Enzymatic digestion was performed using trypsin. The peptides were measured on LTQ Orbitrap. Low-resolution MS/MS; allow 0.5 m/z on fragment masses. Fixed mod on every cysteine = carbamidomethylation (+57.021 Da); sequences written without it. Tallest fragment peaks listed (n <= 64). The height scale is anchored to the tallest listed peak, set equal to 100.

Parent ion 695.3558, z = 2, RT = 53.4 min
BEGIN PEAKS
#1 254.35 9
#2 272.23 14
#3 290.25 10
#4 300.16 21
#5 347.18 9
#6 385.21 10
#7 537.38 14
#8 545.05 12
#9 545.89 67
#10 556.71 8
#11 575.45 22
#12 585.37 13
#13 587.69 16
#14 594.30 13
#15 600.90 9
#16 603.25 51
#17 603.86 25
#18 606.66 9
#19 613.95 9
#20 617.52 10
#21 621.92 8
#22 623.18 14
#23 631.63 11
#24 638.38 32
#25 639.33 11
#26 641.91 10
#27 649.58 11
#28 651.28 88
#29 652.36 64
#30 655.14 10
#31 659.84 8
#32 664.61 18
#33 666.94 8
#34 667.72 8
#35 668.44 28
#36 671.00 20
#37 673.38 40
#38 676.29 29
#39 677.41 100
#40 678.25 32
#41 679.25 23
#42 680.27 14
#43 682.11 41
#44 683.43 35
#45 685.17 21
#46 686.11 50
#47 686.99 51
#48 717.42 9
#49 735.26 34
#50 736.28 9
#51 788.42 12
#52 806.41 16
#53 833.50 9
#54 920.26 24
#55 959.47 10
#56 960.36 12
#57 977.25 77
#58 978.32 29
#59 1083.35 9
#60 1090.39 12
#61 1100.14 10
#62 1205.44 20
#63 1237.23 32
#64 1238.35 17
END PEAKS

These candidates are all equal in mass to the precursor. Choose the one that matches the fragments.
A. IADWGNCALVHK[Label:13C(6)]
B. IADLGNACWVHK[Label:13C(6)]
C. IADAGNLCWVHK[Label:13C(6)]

Answer: B

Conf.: 99%
Fragment assignments: [(290.25, "y2+"), (300.16, "b3+"), (385.21, "a4+"), (545.89, "y9++"), (575.45, "y4+"), (603.25, "y10++"), (655.14, "b7+"), (686.11, "parent-H2O++"), (735.26, "y5+"), (736.28, "y5+ 13C"), (806.41, "y6+"), (920.26, "y7+"), (960.36, "y8-NH3+"), (977.25, "y8+"), (978.32, "y8+ 13C"), (1083.35, "b10-NH3+"), (1090.39, "y9+"), (1205.44, "y10+"), (1237.23, "b11+"), (1238.35, "b11+ 13C")]